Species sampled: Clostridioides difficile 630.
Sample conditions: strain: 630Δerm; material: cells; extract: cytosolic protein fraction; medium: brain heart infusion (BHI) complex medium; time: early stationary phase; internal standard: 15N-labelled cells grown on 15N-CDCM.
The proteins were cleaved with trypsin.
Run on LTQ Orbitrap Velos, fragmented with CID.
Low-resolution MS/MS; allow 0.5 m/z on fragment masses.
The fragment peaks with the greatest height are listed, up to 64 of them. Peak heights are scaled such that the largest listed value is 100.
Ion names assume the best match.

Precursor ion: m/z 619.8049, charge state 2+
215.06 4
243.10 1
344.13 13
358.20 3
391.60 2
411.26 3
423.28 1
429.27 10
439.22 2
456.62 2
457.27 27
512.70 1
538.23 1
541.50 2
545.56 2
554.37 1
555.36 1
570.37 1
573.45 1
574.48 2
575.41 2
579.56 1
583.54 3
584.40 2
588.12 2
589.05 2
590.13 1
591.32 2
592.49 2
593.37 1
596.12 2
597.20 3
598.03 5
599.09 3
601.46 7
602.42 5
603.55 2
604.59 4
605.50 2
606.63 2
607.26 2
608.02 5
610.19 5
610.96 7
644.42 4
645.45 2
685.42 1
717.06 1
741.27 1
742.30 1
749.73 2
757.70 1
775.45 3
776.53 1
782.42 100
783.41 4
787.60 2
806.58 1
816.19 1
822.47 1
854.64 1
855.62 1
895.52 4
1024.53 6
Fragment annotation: 215.06 (b(2)), 344.13 (b(3)), 429.27 (a(4)), 439.22 (b(4)-18), 457.27 (b(4)), 610.96 (p-18^2), 782.42 (y(6)), 783.41 (y(6) 13C), 895.52 (y(7)), 1024.53 (y(8))
Possible peptides:
1. VDEIPFDFTR (very strong, 99%)
Molecular formula: C57H83N13O18; Calculated monoisotopic mass: 1237.5979 Da; Matched intensity: 60%; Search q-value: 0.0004; From protein: Magnesium-transporting ATPase, P-type 1 (mgtA, Q180M0); Protein positions: 439-448; Taxon: Clostridioides difficile; Precursor neutral mass: 1237.595 Da; Order taken from the database: V1-D2, P5-R10